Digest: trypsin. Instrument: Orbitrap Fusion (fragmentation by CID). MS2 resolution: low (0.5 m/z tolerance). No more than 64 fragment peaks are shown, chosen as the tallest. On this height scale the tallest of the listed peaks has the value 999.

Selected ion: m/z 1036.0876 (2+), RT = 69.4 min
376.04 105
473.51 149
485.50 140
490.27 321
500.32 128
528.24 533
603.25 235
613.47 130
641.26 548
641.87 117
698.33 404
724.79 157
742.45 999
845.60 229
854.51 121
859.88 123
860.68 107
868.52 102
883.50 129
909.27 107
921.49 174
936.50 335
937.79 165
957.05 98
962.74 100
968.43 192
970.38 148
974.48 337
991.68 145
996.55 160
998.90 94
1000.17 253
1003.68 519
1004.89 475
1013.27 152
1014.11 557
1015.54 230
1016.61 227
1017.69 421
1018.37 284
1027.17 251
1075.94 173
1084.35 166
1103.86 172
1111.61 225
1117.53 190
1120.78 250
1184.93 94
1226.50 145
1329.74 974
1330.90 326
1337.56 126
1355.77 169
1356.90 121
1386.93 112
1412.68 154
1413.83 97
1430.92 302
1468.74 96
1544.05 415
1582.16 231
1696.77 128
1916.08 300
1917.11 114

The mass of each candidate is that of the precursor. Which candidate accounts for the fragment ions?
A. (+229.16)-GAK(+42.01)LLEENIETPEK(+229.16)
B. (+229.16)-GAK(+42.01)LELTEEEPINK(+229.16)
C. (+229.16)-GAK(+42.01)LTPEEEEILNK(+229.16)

C, sequence (+229.16)-GAK(+42.01)LTPEEEEILNK(+229.16). Matched fragment ions of the b and y series: 6 for A, 10 for B and 18 for C.

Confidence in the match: 99%
Peak assignments:
b5: 742.45
y9: 1329.74
b4: 641.26
b3: 528.24
y11: 1544.05
y4-H2O: 698.33
y6: 974.48
y9 isotope: 1330.90
y2: 490.27
y10: 1430.92
precursor-H2O^2: 1027.17
y3: 603.25
y5: 845.60
b7: 968.43
b10: 1355.77
y10-H2O: 1412.68
b9: 1226.50
a4: 613.47
a3: 500.32
b10-H2O: 1337.56
b10 isotope: 1356.90
y1: 376.04
y10-H2O isotope: 1413.83
b11: 1468.74